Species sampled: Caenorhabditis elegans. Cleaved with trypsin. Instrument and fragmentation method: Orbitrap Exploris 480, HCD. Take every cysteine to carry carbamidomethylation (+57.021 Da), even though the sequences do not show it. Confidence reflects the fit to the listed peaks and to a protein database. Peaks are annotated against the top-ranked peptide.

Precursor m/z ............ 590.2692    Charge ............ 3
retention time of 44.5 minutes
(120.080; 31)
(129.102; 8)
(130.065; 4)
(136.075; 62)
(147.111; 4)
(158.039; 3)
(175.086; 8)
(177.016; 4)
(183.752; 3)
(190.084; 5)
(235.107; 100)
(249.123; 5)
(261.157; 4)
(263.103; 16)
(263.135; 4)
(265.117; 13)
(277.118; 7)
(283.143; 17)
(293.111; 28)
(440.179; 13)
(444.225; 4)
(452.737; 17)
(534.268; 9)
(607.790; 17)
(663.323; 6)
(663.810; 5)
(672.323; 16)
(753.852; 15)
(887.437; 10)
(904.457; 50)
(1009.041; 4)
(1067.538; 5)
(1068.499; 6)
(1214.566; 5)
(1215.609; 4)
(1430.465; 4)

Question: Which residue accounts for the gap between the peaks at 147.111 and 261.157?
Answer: With a residue mass of 114.043, asparagine (N) matches the gap of 114.046.

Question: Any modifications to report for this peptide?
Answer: No, none.

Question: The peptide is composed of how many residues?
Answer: 13 residues in total.

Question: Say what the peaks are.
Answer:
147.111  y1
261.157  y2
904.457  y7
452.737  y7^2
1067.538  y8
534.268  y8^2
607.790  y9^2
672.323  y10^2
753.852  y11^2
263.103  b2
129.102  y1-H2O
887.437  y7-NH3
444.225  y7-NH3^2
663.323  y10-H2O^2
663.810  y10-NH3^2
235.107  a2
249.123  internal EF-CO
265.117  internal YE-CO
277.118  internal EF
293.111  internal YE
440.179  internal FYE
120.080  imm. F
136.075  imm. Y

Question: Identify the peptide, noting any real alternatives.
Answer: DFYEFYPDRFQNK (prob. 99%)

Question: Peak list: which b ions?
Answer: b2.

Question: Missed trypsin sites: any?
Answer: The sequence shows 1: after R9.